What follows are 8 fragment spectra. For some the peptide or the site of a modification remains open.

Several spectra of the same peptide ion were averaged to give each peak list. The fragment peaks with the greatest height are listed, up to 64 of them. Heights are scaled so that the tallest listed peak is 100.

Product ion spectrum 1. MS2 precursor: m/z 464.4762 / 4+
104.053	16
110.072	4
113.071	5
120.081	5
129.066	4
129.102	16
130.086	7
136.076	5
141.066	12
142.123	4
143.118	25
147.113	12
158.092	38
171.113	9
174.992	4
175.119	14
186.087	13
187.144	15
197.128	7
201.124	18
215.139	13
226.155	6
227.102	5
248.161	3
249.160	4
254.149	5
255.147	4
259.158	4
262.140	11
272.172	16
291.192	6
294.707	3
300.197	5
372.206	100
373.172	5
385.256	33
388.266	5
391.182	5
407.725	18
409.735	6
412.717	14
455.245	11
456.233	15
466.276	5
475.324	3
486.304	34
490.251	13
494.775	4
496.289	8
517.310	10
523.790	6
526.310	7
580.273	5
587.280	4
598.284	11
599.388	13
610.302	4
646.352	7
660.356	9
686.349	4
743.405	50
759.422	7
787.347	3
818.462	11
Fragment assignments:
* 158.092 = a2
* 129.102 = y1-H2O
* 186.087 = b2
* 147.113 = y1
* 818.462 = y7
* 130.086 = y1-NH3
* 409.735 = y7^2
* 523.790 = y9^2
* 466.276 = y8^2
* 110.072 = imm. H
* 294.707 = y5^2
* 248.161 = y2
* 475.324 = y4
Best candidate: NAEHNDGADIDDLKVTK
Conf.: 90%

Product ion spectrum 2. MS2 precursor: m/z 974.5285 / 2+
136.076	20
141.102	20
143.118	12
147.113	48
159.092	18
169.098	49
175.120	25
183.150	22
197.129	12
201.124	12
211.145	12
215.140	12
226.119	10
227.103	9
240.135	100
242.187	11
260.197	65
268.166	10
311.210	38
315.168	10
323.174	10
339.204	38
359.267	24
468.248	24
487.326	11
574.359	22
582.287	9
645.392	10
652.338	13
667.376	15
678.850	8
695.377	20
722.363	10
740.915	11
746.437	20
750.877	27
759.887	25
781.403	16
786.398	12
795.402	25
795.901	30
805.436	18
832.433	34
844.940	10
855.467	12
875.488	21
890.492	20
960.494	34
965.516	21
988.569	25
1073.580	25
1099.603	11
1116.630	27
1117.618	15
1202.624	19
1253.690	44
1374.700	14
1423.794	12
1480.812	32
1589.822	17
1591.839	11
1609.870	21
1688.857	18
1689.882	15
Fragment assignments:
* 240.135 = b3
* 260.197 = y2
* 169.098 = b2
* 147.113 = y1
* 1253.690 = y12
* 339.204 = b4
* 311.210 = a4
* 832.433 = b9
* 960.494 = b10
* 1480.812 = y15
* 795.901 = b17^2+i
* 750.877 = b16-H2O^2
* 1116.630 = y11
* 795.402 = b17^2
* 988.569 = y10
* 759.887 = b16^2
* 1073.580 = b11
* 468.248 = b5
* 359.267 = y3
* 574.359 = y6
* 875.488 = y9
* 1609.870 = y16
* 965.516 = p-H2O^2
* 141.102 = a2
* 695.377 = b8
* 746.437 = y8
* 890.492 = y18^2
* 1202.624 = b12
* 1688.857 = b18
* 805.436 = y16^2
* 1689.882 = b18+i
* 1117.618 = y11+i
* 667.376 = a8
* 1374.700 = b14
* 652.338 = b13^2
* 786.398 = b17-H2O^2
* 1423.794 = y14
* 1591.839 = y16-H2O
* 487.326 = y5
* 740.915 = y15^2
* 1099.603 = y11-NH3
* 242.187 = y2-H2O
* 844.940 = b18^2
* 722.363 = b15-H2O^2
* 315.168 = int(SGAV)
* 645.392 = y7
* 582.287 = b7
* 678.850 = b14-H2O^2
Best candidate: PAAVEGGLHQIETASGAVLK
Conf.: 99%

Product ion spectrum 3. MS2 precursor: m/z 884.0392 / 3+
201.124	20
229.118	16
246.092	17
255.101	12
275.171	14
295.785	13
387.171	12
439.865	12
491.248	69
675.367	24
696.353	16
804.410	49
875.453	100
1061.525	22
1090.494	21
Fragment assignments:
* 875.453 = y8
* 491.248 = y4
* 804.410 = y7
* 675.367 = y6
* 1061.525 = y9
* 201.124 = int(LS)
* 246.092 = b2
* 229.118 = int(DL)
* 275.171 = y2
* 387.171 = int(WAE)
Best candidate: MNNPADDNN(deam)GAMDDLWAEALSEQK
Conf.: 60%
Next best: MNN(deam)PADDNNGAMDDLWAEALSEQK (15%); MNNPADDN(deam)NGAMDDLWAEALSEQK (10%)
The fragments leave the site open.

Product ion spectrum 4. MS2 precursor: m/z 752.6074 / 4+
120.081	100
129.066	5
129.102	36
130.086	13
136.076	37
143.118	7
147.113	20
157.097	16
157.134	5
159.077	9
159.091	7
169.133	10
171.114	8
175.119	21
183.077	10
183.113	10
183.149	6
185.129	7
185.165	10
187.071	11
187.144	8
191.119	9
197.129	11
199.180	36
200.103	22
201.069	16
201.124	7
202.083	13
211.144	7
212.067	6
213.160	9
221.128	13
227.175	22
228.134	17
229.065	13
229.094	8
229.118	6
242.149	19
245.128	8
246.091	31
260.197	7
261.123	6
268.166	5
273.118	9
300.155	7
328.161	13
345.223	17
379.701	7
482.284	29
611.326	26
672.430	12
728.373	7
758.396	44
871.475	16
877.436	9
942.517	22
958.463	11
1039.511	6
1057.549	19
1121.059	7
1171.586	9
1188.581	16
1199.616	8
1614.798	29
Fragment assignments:
* 120.081 = imm. F
* 758.396 = y6
* 246.091 = b2
* 1614.798 = y14
* 482.284 = y4
* 611.326 = y5
* 942.517 = y8
* 175.119 = y1
* 1057.549 = y9
* 345.223 = y3
* 871.475 = y7
* 1188.581 = y10
* 229.065 = b2-NH3
* 187.071 = int(DA)
* 1171.586 = y20^2
* 159.077 = int(SA)
* 245.128 = int(IM)
* 171.114 = int(GI)
* 300.155 = int(DAL)
* 379.701 = y6^2
* 143.118 = int(GI-CO)
* 1121.059 = y19^2
* 185.129 = int(AL)
* 157.134 = int(AL-CO)
Best candidate: MNN(deam)SAFTFQTLHPDTIMDALFEHGIR
Conf.: 98%

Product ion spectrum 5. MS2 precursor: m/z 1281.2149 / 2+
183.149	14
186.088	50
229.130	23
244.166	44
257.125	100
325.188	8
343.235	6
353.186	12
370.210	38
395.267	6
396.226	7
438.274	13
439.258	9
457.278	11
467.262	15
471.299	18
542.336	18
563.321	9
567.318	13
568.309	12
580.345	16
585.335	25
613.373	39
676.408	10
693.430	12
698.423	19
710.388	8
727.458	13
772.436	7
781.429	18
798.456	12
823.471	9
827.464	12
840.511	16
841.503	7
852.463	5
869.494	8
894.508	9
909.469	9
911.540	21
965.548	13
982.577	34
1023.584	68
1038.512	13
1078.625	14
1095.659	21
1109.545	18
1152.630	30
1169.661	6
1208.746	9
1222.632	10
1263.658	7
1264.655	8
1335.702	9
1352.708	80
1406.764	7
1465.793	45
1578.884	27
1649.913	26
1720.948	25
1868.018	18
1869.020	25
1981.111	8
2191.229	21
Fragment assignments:
* 1352.708 = y12
* 1023.584 = y9
* 1465.793 = y13
* 244.166 = y2
* 613.373 = int(PILFAA)
* 1152.630 = y10
* 1578.884 = y14
* 1649.913 = y15
* 585.335 = y5
* 1720.948 = y16
* 1869.020 = y17+i
* 2191.229 = y20
* 698.423 = y6
* 781.429 = y14-NH3^2
* 471.299 = int(PILF)
* 542.336 = int(PILFA)
* 1868.018 = y17
* 1078.625 = b11-H2O
* 567.318 = int(PVEIQ)
* 965.548 = b10-H2O
* 827.464 = y7
* 568.309 = y5-NH3
* 353.186 = b4-H2O
* 457.278 = y4
* 676.408 = b7-H2O
* 439.258 = int(PVEI)
* 894.508 = b9-H2O
* 823.471 = b8-H2O
* 563.321 = b6-H2O
* 1981.111 = y18
* 1264.655 = y11-NH3
* 1263.658 = y11-H2O
* 395.267 = int(ALPI)
* 343.235 = y3
* 852.463 = y16-NH3^2
Best candidate: N(deam)AALPILFAALLAEEPVEIQNVPK
Conf.: 99%

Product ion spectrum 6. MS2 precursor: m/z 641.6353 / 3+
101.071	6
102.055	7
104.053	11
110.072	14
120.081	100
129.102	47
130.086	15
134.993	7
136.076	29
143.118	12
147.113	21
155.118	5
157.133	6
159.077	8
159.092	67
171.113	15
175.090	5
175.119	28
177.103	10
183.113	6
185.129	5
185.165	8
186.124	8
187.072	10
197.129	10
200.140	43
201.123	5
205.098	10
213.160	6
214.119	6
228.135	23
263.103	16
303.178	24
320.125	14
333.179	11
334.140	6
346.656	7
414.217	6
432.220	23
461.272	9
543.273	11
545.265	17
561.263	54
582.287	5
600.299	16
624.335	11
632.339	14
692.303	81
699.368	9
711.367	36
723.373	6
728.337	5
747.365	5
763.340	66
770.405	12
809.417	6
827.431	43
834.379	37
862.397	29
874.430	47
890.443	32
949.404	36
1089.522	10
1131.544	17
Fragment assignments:
* 120.081 = imm. F
* 692.303 = y5
* 763.340 = y6
* 561.263 = y4
* 827.431 = b8
* 200.140 = a2
* 834.379 = y7
* 949.404 = y8
* 175.119 = y1
* 303.178 = y2
* 432.220 = y3
* 228.135 = b2
* 545.265 = b10^2
* 263.103 = int(FD)
* 320.125 = int(GFD)
* 770.405 = b7
* 104.053 = imm. M
* 187.072 = int(DA)
* 177.103 = int(GF-CO)
* 1089.522 = b10
* 205.098 = int(GF)
* 699.368 = b6
* 159.077 = int(DA-CO)
* 102.055 = imm. E
* 346.656 = y5^2
* 809.417 = b8-H2O
* 334.140 = int(FDA)
* 414.217 = b8^2
* 101.071 = imm. Q
Best candidate: NIKVDEAGFDAAMEEQR
Conf.: 99%

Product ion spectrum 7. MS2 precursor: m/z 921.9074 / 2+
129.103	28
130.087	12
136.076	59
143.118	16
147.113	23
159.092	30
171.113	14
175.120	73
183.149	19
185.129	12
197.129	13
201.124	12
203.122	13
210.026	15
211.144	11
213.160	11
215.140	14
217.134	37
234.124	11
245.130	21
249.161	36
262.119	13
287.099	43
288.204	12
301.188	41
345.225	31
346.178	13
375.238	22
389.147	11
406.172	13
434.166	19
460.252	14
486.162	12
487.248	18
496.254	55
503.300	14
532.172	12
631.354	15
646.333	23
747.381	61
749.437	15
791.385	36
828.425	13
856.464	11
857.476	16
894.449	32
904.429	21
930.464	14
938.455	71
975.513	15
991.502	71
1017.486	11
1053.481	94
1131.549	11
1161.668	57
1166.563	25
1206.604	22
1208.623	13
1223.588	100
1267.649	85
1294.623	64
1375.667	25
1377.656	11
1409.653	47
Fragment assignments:
* 1223.588 = y10
* 1053.481 = y8
* 175.120 = y1
* 938.455 = y7
* 1294.623 = y11
* 1409.653 = y12
* 287.099 = b3
* 791.385 = y6
* 1166.563 = y9
* 375.238 = y3
* 434.166 = b4
* 631.354 = y5
* 503.300 = y4
* 406.172 = a4
* 288.204 = y2
* 532.172 = b5-NH3
Best candidate: N(deam)GNFDAGLDFC(cam)QQSLR
Conf.: 80%
Next best: NGN(deam)FDAGLDFC(cam)QQSLR (20%)
The fragments leave the site open.

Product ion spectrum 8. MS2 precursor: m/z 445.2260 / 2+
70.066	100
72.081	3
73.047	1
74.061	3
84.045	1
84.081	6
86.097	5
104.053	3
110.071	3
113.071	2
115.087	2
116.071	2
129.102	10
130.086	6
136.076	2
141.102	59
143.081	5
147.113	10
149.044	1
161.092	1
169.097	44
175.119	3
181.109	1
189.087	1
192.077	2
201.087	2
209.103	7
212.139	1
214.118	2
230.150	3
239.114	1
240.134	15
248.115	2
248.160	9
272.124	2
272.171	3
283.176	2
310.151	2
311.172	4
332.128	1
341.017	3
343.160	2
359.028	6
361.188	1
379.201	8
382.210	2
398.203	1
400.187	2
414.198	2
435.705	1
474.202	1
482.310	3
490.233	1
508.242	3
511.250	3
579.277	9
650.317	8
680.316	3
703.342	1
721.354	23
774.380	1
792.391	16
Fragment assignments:
* 70.066 = imm. P
* 141.102 = a2
* 169.097 = b2
* 721.354 = y7
* 792.391 = y8
* 240.134 = b3
* 129.102 = y1-H2O
* 147.113 = y1
* 579.277 = y5
* 248.160 = y2
* 379.201 = y3
* 650.317 = y6
* 130.086 = y1-NH3
* 84.081 = imm. K-NH3
* 143.081 = int(AA)
* 311.172 = b4
* 511.250 = b6
* 74.061 = imm. T
* 104.053 = imm. M
* 230.150 = y2-H2O
* 508.242 = y4
* 343.160 = int(AAAE)
* 115.087 = int(AA-CO)
* 214.118 = int(AAA)
* 283.176 = a4
* 201.087 = int(AE)
* 272.124 = int(AAE)
* 382.210 = b5
* 774.380 = y8-H2O
* 212.139 = a3
* 84.045 = imm. E-H2O
* 332.128 = int(AEM)
* 703.342 = y7-H2O
* 490.233 = y4-H2O
* 361.188 = y3-H2O
Best candidate: PAAAAEMTK
Conf.: 99%

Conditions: Sample from Escherichia coli. Fragmentation type: HCD.